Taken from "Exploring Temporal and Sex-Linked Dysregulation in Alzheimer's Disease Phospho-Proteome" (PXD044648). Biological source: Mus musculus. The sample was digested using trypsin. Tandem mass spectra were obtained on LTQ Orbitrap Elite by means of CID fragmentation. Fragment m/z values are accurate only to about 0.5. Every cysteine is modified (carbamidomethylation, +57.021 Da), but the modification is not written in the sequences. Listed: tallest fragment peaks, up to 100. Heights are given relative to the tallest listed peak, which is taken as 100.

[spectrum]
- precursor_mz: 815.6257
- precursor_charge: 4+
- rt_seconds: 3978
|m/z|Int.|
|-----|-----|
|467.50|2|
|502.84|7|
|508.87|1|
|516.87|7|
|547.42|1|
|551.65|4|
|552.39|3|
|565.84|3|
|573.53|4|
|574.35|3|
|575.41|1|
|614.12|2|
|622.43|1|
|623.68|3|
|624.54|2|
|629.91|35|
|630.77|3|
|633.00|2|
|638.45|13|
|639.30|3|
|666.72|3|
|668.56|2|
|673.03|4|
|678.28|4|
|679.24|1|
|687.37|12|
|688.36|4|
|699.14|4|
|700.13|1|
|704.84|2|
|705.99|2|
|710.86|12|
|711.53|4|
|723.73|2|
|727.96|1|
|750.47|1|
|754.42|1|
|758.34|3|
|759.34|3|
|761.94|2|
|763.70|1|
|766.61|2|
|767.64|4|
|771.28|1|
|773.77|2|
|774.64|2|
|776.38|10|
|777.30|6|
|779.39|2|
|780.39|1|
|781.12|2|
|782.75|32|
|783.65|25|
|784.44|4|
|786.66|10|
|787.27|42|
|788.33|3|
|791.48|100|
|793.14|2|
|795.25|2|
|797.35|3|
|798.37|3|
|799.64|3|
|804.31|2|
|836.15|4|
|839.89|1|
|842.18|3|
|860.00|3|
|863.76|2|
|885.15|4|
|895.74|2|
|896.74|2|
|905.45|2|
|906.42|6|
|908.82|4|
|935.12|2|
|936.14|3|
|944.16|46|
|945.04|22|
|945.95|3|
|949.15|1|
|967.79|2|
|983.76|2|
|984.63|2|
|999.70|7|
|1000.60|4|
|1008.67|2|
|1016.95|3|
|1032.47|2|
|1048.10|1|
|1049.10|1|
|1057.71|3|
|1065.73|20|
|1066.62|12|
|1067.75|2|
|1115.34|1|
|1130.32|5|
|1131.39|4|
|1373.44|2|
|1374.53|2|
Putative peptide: ITNHEDGS(+79.97)PVNEPNETT(+79.97)PLTEPEKLPLK - 0.45; ITNHEDGS(+79.97)PVNEPNETTPLT(+79.97)EPEKLPLK - 0.35; ITNHEDGS(+79.97)PVNEPNET(+79.97)TPLTEPEKLPLK - 0.10
Protein match: Neural cell adhesion molecule 2 (Ncam2, O35136) | Residues: 779-806 | Species: Mus musculus | Precursor neutral mass: 3258.474 Da
Fragment matches for the leading candidate:
y16++	944.16
y16+++	629.91
y18++ +NE	1065.73
y18+++	710.86
y20+++ +PV	776.38
b10+	1130.32
b10-H3PO4+	1032.47
b12-H3PO4++	638.45
precursor-H3PO4++++	791.48
b10+ isotope	1131.39